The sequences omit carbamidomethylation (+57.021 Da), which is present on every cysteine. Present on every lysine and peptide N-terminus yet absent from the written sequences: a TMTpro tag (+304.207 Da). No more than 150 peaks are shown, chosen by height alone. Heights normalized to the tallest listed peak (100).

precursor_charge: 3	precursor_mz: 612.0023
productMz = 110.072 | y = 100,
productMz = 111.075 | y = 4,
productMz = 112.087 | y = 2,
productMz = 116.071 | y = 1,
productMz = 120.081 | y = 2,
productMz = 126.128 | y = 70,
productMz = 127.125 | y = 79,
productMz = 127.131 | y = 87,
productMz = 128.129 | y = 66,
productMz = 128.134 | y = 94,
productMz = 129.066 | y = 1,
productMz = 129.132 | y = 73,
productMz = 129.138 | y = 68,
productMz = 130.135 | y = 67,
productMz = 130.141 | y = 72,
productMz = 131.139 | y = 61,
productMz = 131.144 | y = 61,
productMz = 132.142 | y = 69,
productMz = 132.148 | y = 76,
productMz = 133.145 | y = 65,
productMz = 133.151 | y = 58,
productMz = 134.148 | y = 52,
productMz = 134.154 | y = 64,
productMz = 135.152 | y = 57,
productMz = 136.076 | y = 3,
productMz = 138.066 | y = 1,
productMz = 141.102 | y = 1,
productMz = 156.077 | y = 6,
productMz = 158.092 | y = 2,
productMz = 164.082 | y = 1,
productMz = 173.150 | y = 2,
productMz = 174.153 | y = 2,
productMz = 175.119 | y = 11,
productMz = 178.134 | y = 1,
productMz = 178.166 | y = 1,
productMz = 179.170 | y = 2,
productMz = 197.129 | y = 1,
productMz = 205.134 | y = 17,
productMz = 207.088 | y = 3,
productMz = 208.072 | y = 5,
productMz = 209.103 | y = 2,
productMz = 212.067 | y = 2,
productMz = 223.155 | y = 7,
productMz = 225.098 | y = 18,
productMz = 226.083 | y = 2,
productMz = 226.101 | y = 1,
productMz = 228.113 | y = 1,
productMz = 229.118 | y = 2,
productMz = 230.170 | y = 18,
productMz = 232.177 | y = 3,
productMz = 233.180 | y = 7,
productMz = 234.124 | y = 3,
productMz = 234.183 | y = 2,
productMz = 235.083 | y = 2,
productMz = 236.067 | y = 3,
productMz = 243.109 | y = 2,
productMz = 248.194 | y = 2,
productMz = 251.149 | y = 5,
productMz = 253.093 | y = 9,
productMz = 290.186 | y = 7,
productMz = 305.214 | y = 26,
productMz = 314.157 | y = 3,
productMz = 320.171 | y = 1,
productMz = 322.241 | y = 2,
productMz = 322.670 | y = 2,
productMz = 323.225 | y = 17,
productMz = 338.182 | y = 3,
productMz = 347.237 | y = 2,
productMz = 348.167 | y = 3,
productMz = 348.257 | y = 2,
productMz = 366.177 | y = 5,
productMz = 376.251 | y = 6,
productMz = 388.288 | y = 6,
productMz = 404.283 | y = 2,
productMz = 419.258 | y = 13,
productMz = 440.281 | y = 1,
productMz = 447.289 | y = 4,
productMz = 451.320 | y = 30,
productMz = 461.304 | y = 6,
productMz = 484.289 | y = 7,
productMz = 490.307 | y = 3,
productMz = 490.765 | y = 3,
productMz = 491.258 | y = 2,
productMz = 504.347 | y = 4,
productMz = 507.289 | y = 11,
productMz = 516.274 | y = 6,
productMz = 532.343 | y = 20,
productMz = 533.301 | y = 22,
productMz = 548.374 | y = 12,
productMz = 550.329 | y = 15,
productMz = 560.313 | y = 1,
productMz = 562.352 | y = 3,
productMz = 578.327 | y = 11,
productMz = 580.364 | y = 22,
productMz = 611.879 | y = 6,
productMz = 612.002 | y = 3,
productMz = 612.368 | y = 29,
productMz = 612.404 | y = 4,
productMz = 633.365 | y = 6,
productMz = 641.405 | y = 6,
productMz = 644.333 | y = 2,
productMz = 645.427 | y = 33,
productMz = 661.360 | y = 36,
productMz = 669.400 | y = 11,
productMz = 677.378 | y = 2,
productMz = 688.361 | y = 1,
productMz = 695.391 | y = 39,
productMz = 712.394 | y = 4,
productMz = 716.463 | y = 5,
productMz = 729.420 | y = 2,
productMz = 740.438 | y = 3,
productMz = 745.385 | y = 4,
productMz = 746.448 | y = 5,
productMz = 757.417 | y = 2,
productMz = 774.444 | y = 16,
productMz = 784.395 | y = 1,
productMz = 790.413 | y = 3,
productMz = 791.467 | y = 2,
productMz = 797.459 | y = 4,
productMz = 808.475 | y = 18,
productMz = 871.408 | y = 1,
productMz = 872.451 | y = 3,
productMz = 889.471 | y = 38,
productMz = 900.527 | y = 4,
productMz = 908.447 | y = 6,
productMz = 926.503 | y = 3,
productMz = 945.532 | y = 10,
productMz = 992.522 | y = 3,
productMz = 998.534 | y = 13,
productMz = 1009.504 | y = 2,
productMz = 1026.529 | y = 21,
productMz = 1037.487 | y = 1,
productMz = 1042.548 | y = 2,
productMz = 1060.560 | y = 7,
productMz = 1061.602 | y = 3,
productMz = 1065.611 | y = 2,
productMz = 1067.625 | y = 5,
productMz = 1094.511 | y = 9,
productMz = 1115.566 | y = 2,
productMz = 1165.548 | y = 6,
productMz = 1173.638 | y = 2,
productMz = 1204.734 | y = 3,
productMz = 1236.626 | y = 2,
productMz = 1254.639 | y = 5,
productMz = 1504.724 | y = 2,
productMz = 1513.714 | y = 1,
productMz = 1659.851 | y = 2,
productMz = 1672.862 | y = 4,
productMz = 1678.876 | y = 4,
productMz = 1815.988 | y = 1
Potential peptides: {"NNQIDHIDEK": "confident"}
Monoisotopic mass: 1832.9878 Da; Bonds covered: 9 of 9; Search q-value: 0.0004; Protein: Lumican (LUM, P51884); Position in protein: 75-84; Protein's organism: Homo sapiens
Fragment ions: y1 (451.32); y2 (580.36); y3 (695.39); y4 (808.48); y5 (945.53); y6 (1060.56); y7 (1173.64); b1 (419.26); b2 (533.30); b3 (661.36); b4 (774.44); b5 (889.47); b6 (1026.53); b8 (1254.64); y2-H2O (562.35); y3-H2O (677.38); y6-H2O (1042.55); b2-NH3 (516.27); b3-NH3 (644.33); b4-NH3 (757.42); b5-NH3 (872.45); b6-NH3 (1009.50); b8-H2O (1236.63); a3 (633.37); a4 (746.45); a6 (998.53); precursor 3+ (612.00); internal HI-CO (223.16); internal DH-CO (225.10); internal ID (229.12); internal NQ (243.11); internal HI (251.15); internal DH (253.09); internal IDH (366.18); imm H (110.07); cleaved tag (305.21); reporter (126.13); reporter (127.13); reporter (127.13); reporter (128.13); reporter (128.13); reporter (129.13); reporter (129.14); reporter (130.14); reporter (130.14); reporter (131.14); reporter (131.14); reporter (132.14); reporter (132.15); reporter (133.15); reporter (133.15); reporter (134.15); reporter (134.15); reporter (135.15); imm H 13C (111.08); internal DH-CO 13C (226.10)

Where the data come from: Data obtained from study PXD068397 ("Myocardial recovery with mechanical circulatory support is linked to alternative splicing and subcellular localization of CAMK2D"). The origin of the sample is Homo sapiens. Proteins were cut into peptides with trypsin. MS/MS acquired on Q Exactive HF-X. Charge deconvolution was applied to those fragments whose charge was readable.